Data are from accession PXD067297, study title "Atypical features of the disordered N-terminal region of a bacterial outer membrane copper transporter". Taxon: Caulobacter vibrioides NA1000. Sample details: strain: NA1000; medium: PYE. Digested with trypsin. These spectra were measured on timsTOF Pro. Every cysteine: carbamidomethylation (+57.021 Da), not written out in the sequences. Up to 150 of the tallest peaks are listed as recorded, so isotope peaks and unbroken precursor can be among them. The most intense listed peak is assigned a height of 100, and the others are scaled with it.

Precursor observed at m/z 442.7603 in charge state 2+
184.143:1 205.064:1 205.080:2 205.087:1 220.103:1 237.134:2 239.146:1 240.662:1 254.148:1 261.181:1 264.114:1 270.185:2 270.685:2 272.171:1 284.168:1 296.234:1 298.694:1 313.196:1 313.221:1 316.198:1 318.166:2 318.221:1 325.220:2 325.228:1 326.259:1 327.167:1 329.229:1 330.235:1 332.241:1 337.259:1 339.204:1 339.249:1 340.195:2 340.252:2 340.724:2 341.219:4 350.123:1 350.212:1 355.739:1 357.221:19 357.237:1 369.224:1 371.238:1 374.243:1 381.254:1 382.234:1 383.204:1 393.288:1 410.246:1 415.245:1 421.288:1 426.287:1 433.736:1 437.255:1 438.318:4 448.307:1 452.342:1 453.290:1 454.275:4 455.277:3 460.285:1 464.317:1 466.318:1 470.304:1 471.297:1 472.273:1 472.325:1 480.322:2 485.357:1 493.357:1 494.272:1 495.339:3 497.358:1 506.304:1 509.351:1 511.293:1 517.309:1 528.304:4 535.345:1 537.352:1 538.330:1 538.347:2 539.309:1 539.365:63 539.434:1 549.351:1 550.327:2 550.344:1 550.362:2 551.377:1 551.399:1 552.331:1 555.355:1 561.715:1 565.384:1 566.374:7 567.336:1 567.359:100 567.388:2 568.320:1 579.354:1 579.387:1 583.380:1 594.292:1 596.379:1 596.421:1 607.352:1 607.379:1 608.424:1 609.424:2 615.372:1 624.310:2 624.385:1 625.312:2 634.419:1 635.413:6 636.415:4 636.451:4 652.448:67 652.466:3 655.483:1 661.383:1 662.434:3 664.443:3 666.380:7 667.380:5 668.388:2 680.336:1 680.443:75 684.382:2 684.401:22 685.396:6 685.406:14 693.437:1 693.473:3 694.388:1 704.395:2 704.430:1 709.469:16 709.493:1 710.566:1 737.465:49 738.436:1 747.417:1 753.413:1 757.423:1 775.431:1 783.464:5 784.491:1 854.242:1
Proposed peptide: TVRPILGE (confidence 0.99)
Precursor error: -7.5 ppm
Intensity explained: 75%
Bond coverage: 7 of 7
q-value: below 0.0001
Protein's organism: Caulobacter vibrioides
Neutral mass: 883.506 Da
Specificity: one end was not made by the enzyme
Residues the ladder does not order: none
Peaks accounted for: 205.080 y2 | 318.166 y3 | 528.304 y5 | 684.401 y6 | 783.464 y7 | 357.221 b3 | 454.275 b4 | 567.359 b5 | 680.443 b6 | 340.724 b6^2 | 737.465 b7 | 666.380 y6-H2O | 340.195 b3-NH3 | 437.255 b4-NH3 | 549.351 b5-H2O | 550.327 b5-NH3 | 662.434 b6-H2O | 329.229 a3 | 539.365 a5 | 652.448 a6 | 709.469 a7 | 667.380 y6-H2O M+1 | 668.388 y6-H2O M+2 | 685.406 y6 M+1